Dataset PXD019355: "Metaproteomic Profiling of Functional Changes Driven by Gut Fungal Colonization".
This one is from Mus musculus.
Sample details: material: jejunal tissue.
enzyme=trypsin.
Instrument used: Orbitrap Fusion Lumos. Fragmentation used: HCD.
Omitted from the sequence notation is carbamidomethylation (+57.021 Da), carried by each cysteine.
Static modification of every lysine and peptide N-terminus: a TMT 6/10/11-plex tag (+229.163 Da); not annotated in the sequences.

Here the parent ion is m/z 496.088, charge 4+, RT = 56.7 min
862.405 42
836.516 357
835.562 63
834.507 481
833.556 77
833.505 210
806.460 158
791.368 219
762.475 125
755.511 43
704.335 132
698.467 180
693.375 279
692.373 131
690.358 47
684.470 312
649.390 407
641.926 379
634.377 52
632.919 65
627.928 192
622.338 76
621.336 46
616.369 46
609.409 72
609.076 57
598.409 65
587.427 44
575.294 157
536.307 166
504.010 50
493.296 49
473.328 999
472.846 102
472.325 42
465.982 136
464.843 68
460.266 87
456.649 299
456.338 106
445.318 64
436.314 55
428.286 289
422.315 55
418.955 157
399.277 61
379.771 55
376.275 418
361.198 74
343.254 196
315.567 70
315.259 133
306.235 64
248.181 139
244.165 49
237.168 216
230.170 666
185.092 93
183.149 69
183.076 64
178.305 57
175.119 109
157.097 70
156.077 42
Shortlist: {"KKPPGSLLPK": "confident, 99%"}
PTMs: only the fixed ones; Chemical formula: C82[13C]16H169N17[15N]4O20; Intensity explained: 37%; Cleavages seen: 7 of 9; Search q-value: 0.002; Order taken from the database: P3-G5
Fragment matches: y1 376.275, y2 473.328, y2++ 237.168, b1 587.427, b2++ 472.846, b2+++ 315.567, b5++ 598.409, b5+++ 399.277, b6++ 641.926, b6+++ 428.286, b7++ 698.467, b7+++ 465.982, b6-H2O++ 632.919, whole tag 230.170